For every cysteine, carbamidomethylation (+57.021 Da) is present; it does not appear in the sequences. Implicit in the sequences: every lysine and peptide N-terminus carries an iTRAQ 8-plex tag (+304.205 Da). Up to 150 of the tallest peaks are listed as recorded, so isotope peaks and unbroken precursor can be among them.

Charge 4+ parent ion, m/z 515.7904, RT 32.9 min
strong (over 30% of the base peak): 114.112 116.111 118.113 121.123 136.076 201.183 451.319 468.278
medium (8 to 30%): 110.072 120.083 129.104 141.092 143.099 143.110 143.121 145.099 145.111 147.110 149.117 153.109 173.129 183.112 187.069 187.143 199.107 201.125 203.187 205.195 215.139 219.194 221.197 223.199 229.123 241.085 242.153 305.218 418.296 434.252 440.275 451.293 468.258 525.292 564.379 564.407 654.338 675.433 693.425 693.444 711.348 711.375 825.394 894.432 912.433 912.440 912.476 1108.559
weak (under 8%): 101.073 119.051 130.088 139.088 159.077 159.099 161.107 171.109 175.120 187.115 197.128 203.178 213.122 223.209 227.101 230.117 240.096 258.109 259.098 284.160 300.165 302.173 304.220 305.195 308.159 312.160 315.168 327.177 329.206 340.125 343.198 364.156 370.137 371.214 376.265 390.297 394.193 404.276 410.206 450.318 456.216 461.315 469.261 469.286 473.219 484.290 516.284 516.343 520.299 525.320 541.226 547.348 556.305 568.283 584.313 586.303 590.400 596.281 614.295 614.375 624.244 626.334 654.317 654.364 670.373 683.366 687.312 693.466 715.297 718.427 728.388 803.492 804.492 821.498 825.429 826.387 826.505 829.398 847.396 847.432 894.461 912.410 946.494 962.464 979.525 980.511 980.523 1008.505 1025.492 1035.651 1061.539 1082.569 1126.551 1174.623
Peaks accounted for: y1 +K 451.32 | y2 +L 564.41 | y3 +E 693.44 | y4 +Q 821.50 | y6 +TL 1035.65 | b1 +Y 468.28 | b2 +G 525.29 | b3 +E 654.34 | b4 +G 711.38 | b5 +N 825.39 | b6 +S 912.43 | b8 +LT 1126.55 | y3-H2O 675.43 | y4-H2O 803.49 | y4-NH3 804.49 | b6-H2O 894.43 | b7-NH3 1008.51 | b8-H2O 1108.56 | a1 440.28 | a3 626.33 | a4 683.37 | int. SLT-H2O 284.16 | int. SLT 302.17 | int. NSL 315.17 | int. TLQ 343.20 | imm Y 136.08 | reporter ion 114.11 | reporter ion 116.11 | reporter ion 118.11 | reporter ion 121.12
Proposed peptide: YGEGNSLTLQELK
Confidence: very strong
Formula: C77[13C]14H150N22[15N]2O29
Calculated mass: 2059.1411 Da
Precursor error: -4.2 ppm
Share of listed intensity explained: 40%
Cleavages seen: 12 of 12
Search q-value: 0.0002
From protein: Metal cation symporter ZIP14 (SLC39A14, A0ABI7ZSG1)
Protein positions: 50-62
Species: Felis catus
Measured neutral mass: 2059.132 Da
Residues whose order the peaks leave open: none

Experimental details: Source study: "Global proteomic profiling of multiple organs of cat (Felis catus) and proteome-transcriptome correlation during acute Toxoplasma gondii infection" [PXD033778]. Source species: Felis catus. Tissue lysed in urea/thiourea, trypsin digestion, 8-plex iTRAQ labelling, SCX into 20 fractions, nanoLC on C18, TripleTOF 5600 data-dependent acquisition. Sample conditions: time: 7 days post-infection. Digestion of the proteins employed trypsin. Mass spectrometer used: TripleTOF 5600.